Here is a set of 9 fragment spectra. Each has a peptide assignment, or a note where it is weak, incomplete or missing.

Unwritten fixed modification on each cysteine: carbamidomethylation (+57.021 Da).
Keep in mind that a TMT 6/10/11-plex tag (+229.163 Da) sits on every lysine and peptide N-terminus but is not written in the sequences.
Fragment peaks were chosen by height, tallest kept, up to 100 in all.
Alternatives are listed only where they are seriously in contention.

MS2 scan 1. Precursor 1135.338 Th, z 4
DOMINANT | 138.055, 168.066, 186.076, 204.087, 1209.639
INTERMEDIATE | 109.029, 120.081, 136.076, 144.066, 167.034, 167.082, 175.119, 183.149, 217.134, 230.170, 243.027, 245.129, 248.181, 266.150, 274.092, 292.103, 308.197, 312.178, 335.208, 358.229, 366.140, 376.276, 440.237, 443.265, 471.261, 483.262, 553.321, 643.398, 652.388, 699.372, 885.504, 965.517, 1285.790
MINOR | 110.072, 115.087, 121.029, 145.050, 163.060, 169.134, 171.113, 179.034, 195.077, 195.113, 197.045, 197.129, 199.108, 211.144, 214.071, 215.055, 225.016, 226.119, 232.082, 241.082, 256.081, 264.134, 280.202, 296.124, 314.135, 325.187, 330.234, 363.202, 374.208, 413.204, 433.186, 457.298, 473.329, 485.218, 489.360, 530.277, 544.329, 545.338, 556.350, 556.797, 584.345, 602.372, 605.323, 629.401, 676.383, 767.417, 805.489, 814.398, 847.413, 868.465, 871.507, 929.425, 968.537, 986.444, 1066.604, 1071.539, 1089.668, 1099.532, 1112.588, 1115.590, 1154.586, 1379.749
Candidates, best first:
1) QVSSTKPVPLNCPS[+79.9663]PVPPLYLDDDGLPFPTDVIQHR with an M+1 precursor: very high, 98%
What each peak is:
m/z 1209.639: y10
m/z 230.170: intact tag
m/z 965.517: y8
m/z 175.119: y1
m/z 652.388: y5
m/z 308.197: int PPL
m/z 471.261: int PPLY
m/z 483.262: y8 2+
m/z 643.398: b8 2+
m/z 1285.790: b8
m/z 885.504: b12 2+
m/z 136.076: imm Y
m/z 358.229: b1
m/z 699.372: int PPLYLD
m/z 553.321: y4
m/z 440.237: y3
m/z 120.081: imm F
m/z 312.178: y2
m/z 1089.668: b6
m/z 545.338: b6 2+
m/z 805.489: b11 2+
m/z 584.345: int PPLYL
m/z 767.417: y6
m/z 314.135: int PTD
m/z 457.298: b2
m/z 605.323: y10 2+
m/z 1066.604: b16-H3PO4 2+
m/z 110.072: imm H
m/z 968.537: b14-H3PO4 2+
m/z 485.218: int PLNC
m/z 868.465: y7
m/z 325.187: int PLN
m/z 413.204: int PTDV
m/z 374.208: int PLY
m/z 1115.590: b16 2+
m/z 1379.749: y12
m/z 1112.588: y9
m/z 296.124: int PTD-H2O
m/z 330.234: a1
m/z 544.329: b3
m/z 556.797: y9 2+
m/z 1154.586: y20 2+

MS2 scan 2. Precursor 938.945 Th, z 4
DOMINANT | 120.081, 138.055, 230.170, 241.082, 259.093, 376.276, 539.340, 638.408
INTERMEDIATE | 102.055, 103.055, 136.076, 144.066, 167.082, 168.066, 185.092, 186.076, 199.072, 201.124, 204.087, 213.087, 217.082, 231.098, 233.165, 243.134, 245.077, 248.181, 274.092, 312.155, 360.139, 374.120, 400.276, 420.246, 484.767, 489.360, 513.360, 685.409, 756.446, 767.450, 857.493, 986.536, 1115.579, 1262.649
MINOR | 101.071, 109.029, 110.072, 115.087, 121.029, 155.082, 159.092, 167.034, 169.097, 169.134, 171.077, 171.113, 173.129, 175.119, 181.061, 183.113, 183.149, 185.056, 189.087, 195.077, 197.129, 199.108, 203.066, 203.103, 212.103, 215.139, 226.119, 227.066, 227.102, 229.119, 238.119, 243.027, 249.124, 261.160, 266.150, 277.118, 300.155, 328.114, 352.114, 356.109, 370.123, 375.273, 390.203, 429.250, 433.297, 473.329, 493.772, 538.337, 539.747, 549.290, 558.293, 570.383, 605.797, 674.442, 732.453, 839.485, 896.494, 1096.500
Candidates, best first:
1) GLLGDATEEFIESLDSTTDEEEDEEEVYK with an M+2 precursor: very high, 99%
What each peak is:
m/z 539.340: y2
m/z 376.276: y1
m/z 120.081: imm F
m/z 230.170: intact tag
m/z 259.093: int EE
m/z 638.408: y3
m/z 241.082: int EE-H2O
m/z 102.055: imm E
m/z 1115.579: b9
m/z 136.076: imm Y
m/z 756.446: b6
m/z 233.165: int FI-CO
m/z 685.409: b5
m/z 245.077: int DE
m/z 1262.649: b10
m/z 857.493: b7
m/z 213.087: int TE-H2O
m/z 767.450: y4
m/z 217.082: int ES
m/z 231.098: int TE
m/z 199.072: int ES-H2O
m/z 513.360: b3
m/z 201.124: int SL
m/z 243.134: int IE
m/z 986.536: b8
m/z 185.092: int TT-H2O
m/z 400.276: b2
m/z 360.139: int TEE
m/z 374.120: int DEE
m/z 356.109: int DEE-H2O
m/z 839.485: b7-H2O
m/z 171.077: int ST-H2O
m/z 261.160: int FI
m/z 229.119: int LD
m/z 183.113: int SL-H2O
m/z 227.066: int DE-H2O
m/z 173.129: int SL-CO
m/z 896.494: y5
m/z 277.118: int EF
m/z 570.383: b4
m/z 249.124: int EF-CO
m/z 185.056: int DS-H2O
m/z 215.139: int IE-CO
m/z 171.113: int LG
m/z 390.203: int EFI
m/z 203.066: int DS
m/z 189.087: int ST
m/z 203.103: int TT

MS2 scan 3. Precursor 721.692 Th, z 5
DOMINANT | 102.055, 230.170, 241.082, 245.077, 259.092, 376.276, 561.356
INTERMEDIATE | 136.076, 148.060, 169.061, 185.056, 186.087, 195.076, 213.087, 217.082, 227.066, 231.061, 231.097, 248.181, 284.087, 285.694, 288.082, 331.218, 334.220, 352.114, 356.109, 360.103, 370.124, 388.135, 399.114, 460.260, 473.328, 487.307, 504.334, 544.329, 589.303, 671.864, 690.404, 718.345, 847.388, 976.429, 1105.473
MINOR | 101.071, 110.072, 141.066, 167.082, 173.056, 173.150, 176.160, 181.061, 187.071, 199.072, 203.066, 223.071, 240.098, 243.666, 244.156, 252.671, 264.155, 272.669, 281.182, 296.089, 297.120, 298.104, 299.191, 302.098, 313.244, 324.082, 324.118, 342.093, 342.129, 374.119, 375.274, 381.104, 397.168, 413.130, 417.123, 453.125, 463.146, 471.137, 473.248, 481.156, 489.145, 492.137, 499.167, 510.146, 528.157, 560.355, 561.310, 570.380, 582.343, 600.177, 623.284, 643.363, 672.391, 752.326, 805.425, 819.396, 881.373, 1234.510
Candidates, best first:
1) TEEEEEEEEEEEEDDEEEEGDDEGQK with an M+2 precursor: very high, 99%
What each peak is:
m/z 376.276: y1
m/z 102.055: imm E
m/z 561.356: y3
m/z 230.170: intact tag
m/z 370.124: int EEE-H2O
m/z 718.345: b4
m/z 847.388: b5
m/z 504.334: y2
m/z 589.303: b3
m/z 388.135: int EEE
m/z 544.329: y3-NH3
m/z 487.307: y2-NH3
m/z 976.429: b6
m/z 331.218: b1
m/z 460.260: b2
m/z 284.087: int EGD-H2O
m/z 288.082: int GDD
m/z 1105.473: b7
m/z 356.109: int EED-H2O
m/z 360.103: int EDD
m/z 690.404: y4
m/z 244.156: y2-NH3 2+
m/z 342.093: int EDD-H2O
m/z 672.391: y4-H2O
m/z 805.425: y5
m/z 302.098: int EGD
m/z 417.123: int EGDD
m/z 374.119: int EED
m/z 101.071: imm Q
m/z 1234.510: b8
m/z 272.669: y3-NH3 2+
m/z 561.310: a3
m/z 252.671: y2 2+
m/z 819.396: a5
m/z 281.182: y3 2+
m/z 489.145: int EEDD

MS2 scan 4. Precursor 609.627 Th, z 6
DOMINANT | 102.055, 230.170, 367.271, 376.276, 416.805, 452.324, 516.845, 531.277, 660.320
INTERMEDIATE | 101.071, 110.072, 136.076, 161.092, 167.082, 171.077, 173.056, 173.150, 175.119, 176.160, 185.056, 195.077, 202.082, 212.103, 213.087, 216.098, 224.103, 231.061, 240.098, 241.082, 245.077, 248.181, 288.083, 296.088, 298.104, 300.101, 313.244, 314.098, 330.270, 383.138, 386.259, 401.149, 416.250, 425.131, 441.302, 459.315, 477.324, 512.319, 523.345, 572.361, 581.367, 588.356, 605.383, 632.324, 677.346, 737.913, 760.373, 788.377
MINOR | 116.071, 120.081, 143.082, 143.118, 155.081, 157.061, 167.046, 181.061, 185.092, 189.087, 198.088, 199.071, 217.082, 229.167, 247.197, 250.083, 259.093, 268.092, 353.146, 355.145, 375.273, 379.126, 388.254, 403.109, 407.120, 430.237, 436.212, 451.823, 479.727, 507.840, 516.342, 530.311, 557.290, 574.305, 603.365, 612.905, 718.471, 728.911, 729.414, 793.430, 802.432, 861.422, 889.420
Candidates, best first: unidentified

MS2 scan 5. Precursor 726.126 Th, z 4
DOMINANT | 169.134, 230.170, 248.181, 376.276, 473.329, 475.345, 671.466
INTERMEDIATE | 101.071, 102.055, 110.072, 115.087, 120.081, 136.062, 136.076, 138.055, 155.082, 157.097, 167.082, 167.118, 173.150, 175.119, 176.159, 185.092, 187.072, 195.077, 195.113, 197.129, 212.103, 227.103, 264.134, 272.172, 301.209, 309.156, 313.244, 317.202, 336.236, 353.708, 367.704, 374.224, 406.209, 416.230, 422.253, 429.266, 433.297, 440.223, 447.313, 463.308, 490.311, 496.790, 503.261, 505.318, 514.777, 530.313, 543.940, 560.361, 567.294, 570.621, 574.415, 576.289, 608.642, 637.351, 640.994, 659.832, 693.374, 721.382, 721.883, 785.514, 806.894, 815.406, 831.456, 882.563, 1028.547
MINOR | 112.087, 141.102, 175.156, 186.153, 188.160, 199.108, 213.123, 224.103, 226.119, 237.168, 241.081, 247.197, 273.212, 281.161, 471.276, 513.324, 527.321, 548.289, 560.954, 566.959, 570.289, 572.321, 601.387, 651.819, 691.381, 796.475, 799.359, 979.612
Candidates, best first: unassigned

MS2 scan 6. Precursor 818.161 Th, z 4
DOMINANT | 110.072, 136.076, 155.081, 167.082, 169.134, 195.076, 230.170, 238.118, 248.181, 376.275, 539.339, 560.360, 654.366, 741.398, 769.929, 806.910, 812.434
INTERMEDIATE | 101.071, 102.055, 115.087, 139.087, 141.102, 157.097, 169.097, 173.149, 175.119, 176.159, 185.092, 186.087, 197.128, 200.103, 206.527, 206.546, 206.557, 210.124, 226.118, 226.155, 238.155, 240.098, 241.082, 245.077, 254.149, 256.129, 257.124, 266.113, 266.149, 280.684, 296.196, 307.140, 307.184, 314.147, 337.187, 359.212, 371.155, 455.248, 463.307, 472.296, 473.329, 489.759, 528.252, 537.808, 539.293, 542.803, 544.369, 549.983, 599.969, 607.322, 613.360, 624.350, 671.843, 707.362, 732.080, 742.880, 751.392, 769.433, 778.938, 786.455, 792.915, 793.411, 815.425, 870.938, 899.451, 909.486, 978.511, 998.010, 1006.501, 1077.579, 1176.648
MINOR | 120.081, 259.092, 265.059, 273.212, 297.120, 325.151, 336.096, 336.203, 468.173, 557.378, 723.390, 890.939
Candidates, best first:
1) ELAQRQEEEAAQQGPVVVS[+79.9663]PASDYK with an M+2 precursor: very high, 98%
What each peak is:
m/z 376.275: y1
m/z 539.339: y2
m/z 230.170: intact tag
m/z 741.398: y4
m/z 238.118: int PAS-H2O
m/z 806.910: b12 2+
m/z 654.366: y3
m/z 812.434: y5
m/z 136.076: imm Y
m/z 1077.579: y8-H3PO4
m/z 742.880: b11 2+
m/z 899.451: b14 2+
m/z 539.293: y8-H3PO4 2+
m/z 707.362: b10 2+
m/z 870.938: b13 2+
m/z 101.071: imm Q
m/z 359.212: b1
m/z 909.486: y6
m/z 455.248: y6 2+
m/z 102.055: imm E
m/z 671.843: b9 2+
m/z 254.149: int GPV
m/z 1176.648: y9-H3PO4
m/z 489.759: y7-H3PO4 2+
m/z 607.322: b8 2+
m/z 371.155: int PASD
m/z 472.296: b2
m/z 978.511: y7-H3PO4
m/z 542.803: b7 2+
m/z 314.147: int QQG
m/z 296.196: int PVV
m/z 256.129: int PAS
m/z 890.939: b14-NH3 2+
m/z 336.096: int S[+79.9663]PA
m/z 723.390: y4-H2O

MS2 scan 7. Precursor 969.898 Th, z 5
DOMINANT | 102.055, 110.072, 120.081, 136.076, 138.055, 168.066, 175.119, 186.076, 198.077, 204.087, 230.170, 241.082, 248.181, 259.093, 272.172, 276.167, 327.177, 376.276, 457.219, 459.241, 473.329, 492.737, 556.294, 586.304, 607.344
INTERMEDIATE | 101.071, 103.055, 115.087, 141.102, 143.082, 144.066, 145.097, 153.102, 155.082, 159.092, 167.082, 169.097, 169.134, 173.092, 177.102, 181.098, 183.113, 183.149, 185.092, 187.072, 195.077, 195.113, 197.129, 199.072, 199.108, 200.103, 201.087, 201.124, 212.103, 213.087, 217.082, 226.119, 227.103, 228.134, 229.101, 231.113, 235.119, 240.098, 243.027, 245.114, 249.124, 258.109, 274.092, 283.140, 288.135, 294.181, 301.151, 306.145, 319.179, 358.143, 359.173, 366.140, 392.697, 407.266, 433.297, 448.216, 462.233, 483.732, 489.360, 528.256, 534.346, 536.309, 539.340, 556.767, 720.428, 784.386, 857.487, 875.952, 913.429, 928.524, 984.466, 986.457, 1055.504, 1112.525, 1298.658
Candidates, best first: not identified

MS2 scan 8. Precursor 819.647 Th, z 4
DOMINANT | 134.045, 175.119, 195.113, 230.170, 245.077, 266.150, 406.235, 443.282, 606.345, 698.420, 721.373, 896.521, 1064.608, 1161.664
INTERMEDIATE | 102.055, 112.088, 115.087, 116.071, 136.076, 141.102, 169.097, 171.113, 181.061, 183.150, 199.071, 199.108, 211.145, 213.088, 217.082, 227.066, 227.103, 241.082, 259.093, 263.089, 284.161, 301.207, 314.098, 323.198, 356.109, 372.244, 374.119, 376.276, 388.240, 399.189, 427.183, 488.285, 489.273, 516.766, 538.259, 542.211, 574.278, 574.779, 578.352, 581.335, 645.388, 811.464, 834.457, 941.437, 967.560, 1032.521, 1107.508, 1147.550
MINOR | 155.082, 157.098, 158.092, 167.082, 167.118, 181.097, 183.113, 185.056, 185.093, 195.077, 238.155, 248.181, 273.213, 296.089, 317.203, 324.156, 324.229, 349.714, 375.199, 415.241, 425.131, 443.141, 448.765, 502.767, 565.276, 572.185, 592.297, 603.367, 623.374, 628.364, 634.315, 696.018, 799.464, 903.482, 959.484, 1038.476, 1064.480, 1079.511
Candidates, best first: not identified

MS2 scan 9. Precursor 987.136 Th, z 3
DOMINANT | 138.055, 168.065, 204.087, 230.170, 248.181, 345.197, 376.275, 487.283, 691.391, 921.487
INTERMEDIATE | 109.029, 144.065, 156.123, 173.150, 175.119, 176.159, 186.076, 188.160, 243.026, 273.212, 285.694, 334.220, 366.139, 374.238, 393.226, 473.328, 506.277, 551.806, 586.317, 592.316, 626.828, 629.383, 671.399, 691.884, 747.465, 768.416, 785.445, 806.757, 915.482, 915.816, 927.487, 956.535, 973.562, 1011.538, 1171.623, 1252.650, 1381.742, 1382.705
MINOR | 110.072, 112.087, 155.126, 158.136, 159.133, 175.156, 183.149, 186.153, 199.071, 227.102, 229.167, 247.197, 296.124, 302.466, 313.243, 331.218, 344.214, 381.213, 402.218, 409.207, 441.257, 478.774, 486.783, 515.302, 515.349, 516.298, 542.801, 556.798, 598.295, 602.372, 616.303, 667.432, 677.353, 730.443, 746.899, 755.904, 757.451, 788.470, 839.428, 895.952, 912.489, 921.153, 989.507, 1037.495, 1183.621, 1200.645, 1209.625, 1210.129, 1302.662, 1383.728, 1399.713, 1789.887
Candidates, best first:
1) DGLRNPETAS[+79.9663]EPLS[+79.9663]EPESQRK with an M+1 precursor: very high, 99%
What each peak is:
m/z 230.170: intact tag
m/z 376.275: y1
m/z 487.283: y6 2+
m/z 691.391: y10-H3PO4 2+
m/z 345.197: b1
m/z 374.238: y4 2+
m/z 691.884: y10-H3PO4 2+ M+1
m/z 973.562: y6
m/z 785.445: b5
m/z 626.828: b10-H3PO4 2+
m/z 1171.623: y8-H3PO4
m/z 551.806: y7 2+
m/z 747.465: y4
m/z 956.535: y6-NH3
m/z 506.277: b7 2+
m/z 671.399: b4
m/z 768.416: b5-NH3
m/z 586.317: y8-H3PO4 2+
m/z 1011.538: b7
m/z 393.226: b5 2+
m/z 1252.650: b10-H3PO4
m/z 592.316: b9 2+
m/z 402.218: b2
m/z 757.451: a5
m/z 515.302: b3
m/z 1183.621: b9
m/z 441.257: int GLRN
m/z 730.443: y4-NH3
m/z 478.774: y6-NH3 2+
m/z 516.298: b3 M+1
m/z 112.087: imm R-NH3
m/z 542.801: y7-H2O 2+
m/z 515.349: y2-NH3
m/z 598.295: int PESQR
m/z 556.798: b8 2+
m/z 755.904: y11-H3PO4 2+

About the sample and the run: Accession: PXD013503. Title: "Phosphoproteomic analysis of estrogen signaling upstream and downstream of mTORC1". The analysed material came from Homo sapiens. Instrument used: Q Exactive.